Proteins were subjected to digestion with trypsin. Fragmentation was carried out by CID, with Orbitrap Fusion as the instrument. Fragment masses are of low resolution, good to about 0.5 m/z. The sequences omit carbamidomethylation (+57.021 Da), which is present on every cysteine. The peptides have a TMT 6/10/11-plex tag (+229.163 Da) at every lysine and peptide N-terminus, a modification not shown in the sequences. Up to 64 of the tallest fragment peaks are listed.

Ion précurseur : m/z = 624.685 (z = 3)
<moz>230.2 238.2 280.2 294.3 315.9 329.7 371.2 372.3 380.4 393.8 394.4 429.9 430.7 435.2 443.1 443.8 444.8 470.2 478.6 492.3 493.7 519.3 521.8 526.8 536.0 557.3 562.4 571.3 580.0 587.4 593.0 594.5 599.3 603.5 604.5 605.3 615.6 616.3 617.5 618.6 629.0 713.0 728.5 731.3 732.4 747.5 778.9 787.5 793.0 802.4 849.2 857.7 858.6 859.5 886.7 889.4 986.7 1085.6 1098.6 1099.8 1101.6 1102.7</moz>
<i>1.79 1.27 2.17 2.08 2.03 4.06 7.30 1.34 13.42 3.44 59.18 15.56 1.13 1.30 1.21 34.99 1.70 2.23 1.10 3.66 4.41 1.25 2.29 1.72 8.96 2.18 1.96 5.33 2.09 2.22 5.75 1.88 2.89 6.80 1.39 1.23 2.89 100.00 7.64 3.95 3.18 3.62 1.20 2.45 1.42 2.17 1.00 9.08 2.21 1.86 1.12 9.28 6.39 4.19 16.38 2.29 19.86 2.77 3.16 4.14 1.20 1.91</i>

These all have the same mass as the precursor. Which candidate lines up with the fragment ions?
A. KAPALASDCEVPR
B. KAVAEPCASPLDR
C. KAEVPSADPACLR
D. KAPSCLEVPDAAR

C.

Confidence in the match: almost certain, 99%
Peak labels:
ion	m/z
y5	616.3
y6	731.3
y8	889.4
y9	986.7
y9^2	493.7
y10	1085.6
b1	587.4
b1^2	294.3
b3	787.5
b3^2	394.4
b4	886.7
b4^2	443.8
b5^2	492.3
b6^2	536.0
b7^2	571.3
b8^2	629.0
b10^2	713.0
b11^2	793.0
y5 isotope	617.5
y6 isotope	732.4